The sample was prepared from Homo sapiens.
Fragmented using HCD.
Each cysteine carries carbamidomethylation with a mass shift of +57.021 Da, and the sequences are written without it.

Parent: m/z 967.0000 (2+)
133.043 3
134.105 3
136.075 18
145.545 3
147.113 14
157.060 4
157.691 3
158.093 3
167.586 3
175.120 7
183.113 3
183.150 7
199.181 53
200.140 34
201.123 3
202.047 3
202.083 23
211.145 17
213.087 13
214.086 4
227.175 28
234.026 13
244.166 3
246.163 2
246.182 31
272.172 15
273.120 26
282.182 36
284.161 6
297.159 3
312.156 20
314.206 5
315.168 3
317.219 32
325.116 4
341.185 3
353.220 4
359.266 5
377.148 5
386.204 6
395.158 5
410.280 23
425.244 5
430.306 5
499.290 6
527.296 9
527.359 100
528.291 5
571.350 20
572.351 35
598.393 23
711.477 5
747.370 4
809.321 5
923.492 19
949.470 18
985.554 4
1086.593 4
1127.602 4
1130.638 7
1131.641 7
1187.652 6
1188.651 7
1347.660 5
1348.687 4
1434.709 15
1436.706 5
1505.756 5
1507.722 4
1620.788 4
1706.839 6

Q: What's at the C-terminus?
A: The residue is valine (V).

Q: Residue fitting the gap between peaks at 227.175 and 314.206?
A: That is a gap of 87.031, so it matches serine (S) (residue mass 87.032).

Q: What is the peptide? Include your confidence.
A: IISNASCTTNCLAPLAKV (confidence 99%)

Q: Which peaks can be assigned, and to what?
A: imm. C(cam) at 133.043, a2+ at 199.181, b2+ at 227.175, y2+ at 246.182, internal-SNA at 273.120, internal-LAP at 282.182, internal-ISN-H2O at 297.159, b3+ at 314.206, internal-ISN at 315.168, y3+ at 317.219, internal-APLA at 353.220, internal-ISNA at 386.204, internal-PLAK at 410.280, y4+ at 430.306, b5+ at 499.290, y5+ at 527.359, y6+ at 598.393, y7+ at 711.477, y9+ at 985.554, y10+ at 1086.593, y11+ at 1187.652, y11+ isotope at 1188.651, y12+ at 1347.660, y13+ at 1434.709, y14+ at 1505.756, y16+ at 1706.839

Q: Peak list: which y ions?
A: y2, y3, y4, y5, y6, y7, y9, y10, y11, y12, y13, y14 and y16.